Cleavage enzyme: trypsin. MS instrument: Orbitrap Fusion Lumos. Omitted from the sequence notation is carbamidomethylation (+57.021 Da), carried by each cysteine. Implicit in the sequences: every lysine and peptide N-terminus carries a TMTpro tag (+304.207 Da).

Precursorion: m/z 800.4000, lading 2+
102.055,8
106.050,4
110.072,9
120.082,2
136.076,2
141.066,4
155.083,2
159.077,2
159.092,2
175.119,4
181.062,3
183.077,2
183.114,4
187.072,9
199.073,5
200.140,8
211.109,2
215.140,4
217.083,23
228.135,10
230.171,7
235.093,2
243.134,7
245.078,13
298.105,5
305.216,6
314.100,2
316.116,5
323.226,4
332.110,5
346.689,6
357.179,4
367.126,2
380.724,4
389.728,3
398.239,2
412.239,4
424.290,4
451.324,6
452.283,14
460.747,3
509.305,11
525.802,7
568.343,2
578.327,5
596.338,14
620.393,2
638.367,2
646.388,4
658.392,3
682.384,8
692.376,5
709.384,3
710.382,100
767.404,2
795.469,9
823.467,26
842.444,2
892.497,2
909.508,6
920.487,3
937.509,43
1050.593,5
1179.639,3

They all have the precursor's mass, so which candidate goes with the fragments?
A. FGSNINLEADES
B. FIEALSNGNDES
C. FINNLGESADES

It is A, FGSNINLEADES.

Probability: 99%
Interpreted peaks: 102.055 imm E, 106.050 y1, 120.082 imm F, 159.077 int AD-CO, 187.072 int AD, 200.140 int NI-CO, 215.140 int LE-CO, 217.083 y2-H2O, 228.135 int NI, 235.093 y2, 243.134 int LE, 245.078 int DE, 298.105 int EAD-H2O, 305.216 tag ion, 316.116 int EAD, 332.110 y3-H2O, 357.179 int NLE, 424.290 a1, 452.283 b1, 509.305 b2, 568.343 a3, 578.327 b3-H2O, 596.338 b3, 682.384 a4, 692.376 b4-H2O, 710.382 b4, 795.469 a5, 823.467 b5, 909.508 a6, 920.487 b6-NH3, 937.509 b6, 1050.593 b7, 1179.639 b8